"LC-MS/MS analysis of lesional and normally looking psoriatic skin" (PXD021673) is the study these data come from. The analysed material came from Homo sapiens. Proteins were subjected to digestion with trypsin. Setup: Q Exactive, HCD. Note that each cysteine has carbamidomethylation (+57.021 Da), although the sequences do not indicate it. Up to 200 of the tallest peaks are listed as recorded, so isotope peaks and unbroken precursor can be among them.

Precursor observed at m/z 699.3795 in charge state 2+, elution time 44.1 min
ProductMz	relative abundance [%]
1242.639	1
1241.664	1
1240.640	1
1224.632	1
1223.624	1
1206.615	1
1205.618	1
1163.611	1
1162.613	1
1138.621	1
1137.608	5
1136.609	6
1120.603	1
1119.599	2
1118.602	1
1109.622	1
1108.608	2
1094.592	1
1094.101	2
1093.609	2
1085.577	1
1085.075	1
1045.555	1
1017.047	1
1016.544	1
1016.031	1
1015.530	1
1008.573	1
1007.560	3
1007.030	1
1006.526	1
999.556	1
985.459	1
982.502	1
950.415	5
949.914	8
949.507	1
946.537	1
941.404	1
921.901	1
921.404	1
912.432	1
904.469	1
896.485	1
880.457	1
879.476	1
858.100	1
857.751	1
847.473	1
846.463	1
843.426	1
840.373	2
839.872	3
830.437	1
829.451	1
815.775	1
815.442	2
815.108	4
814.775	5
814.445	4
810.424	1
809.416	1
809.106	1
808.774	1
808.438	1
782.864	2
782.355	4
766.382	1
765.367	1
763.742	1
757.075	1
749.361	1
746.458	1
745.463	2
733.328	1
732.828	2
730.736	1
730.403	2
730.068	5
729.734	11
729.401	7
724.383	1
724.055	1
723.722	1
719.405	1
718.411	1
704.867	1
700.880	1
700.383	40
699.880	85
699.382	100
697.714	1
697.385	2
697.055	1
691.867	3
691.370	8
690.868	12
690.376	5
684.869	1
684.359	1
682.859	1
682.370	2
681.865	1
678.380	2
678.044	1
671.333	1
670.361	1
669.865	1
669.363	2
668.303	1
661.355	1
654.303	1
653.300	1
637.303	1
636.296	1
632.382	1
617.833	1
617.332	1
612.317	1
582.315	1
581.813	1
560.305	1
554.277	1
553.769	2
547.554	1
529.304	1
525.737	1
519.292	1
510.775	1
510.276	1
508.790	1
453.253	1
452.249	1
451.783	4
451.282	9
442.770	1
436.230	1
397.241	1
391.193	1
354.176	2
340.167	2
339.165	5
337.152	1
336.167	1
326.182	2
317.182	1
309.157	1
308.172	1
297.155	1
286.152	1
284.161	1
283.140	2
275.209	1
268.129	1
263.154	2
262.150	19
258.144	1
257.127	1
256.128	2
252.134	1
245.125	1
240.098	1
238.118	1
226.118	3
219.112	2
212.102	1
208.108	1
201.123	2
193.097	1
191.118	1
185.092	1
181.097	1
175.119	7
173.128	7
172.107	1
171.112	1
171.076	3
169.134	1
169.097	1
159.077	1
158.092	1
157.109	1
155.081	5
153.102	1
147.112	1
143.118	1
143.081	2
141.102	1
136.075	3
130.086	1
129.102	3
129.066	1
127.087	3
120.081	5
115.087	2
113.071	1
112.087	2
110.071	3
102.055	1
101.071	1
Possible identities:
1) FAYDRLIKESR | 99%
PTMs: none; Mass error: -1.3 ppm; Protein match: Collagen alpha-2(VI) chain (COL6A2, P12110); Location: 709-719; Measured neutral mass: 1396.744 Da; Residues whose order the peaks leave open: F1-A2
What each peak is: 102.055 is immonium E, 112.087 is immonium R-NH3, 120.081 is immonium F, 136.075 is immonium Y, 157.109 is y1-H2O, 158.092 is y1-NH3, 175.119 is y1, 191.118 is a2, 219.112 is b2, 245.125 is y2-NH3, 262.150 is y2, 263.154 is y2 iso1, 308.172 is y5-NH3 2+, 354.176 is a3, 391.193 is y3, 442.770 is y7-NH3 2+, 451.282 is y7 2+, 451.783 is y7 2+ iso1, 508.790 is y8 2+, 519.292 is y4, 560.305 is b9-NH3 2+, 581.813 is y9-NH3 2+, 582.315 is y9-NH3 2+ iso1, 612.317 is b10 2+, 617.332 is y10-NH3 2+, 617.833 is y10-NH3 2+ iso1, 632.382 is y5, 653.300 is b5, 654.303 is b5 iso1, 690.376 is precursor-H2O 2+, 690.868 is precursor-NH3 2+, 691.370 is precursor-NH3 2+ iso1, 691.867 is precursor-NH3 2+ iso2, 699.382 is precursor 2+, 699.880 is precursor 2+ iso1, 700.383 is precursor 2+ iso2, 700.880 is precursor 2+ iso3, 745.463 is y6, 749.361 is b6-NH3, 766.382 is b6, 879.476 is b7, 999.556 is y8-NH3, 1007.560 is b8, 1108.608 is a9, 1118.602 is b9-H2O, 1119.599 is b9-NH3, 1120.603 is b9-NH3 iso1, 1136.609 is b9, 1137.608 is b9 iso1, 1138.621 is b9 iso2, 1162.613 is y9-NH3, 1163.611 is y9-NH3 iso1, 1205.618 is b10-H2O, 1206.615 is b10-H2O iso1, 1223.624 is b10, 1224.632 is b10 iso1